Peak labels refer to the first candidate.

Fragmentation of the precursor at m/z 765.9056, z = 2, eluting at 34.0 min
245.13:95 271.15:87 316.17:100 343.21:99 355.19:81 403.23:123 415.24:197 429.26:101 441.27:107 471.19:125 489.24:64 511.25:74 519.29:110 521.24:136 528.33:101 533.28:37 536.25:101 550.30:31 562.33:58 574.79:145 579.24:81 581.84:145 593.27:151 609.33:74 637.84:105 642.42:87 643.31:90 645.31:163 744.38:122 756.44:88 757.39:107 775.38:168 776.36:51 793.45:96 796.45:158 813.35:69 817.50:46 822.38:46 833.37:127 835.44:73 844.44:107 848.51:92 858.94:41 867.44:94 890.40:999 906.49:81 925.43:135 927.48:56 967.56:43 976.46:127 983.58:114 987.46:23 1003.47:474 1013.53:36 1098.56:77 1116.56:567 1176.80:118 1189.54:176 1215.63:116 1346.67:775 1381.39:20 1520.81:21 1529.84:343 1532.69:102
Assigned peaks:
y3	403.23
y6	775.38
y7	890.40
y8	1003.47
y9	1116.56
y10	1215.63
y11	1346.67
b3	316.17
b4	415.24
b5	528.33
b7	756.44
y5-H2O	643.31
y9-H2O	1098.56
precursor-NH3++	757.39
internal LM	245.13
internal VLLD	441.27
Suggested sequence: ALMVLLDNEEDLR (0.90)
Precursor mass error: +13.5 ppm; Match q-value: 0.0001; Neutral mass: 1529.797 Da

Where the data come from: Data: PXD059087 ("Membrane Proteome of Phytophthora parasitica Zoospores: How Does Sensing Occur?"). Species of origin: Phytophthora nicotianae. Experimental condition: material: zoospore flagella membrane fraction; time: zoospore stage; medium: V8 liquid medium, then 2% water agar for 7 days, zoospores released in water; extract: membrane-enriched (Mem-PER), SDS-PAGE gel band in-gel tryptic digest. Digestion was done with trypsin. Acquisition instrument: timsTOF Pro.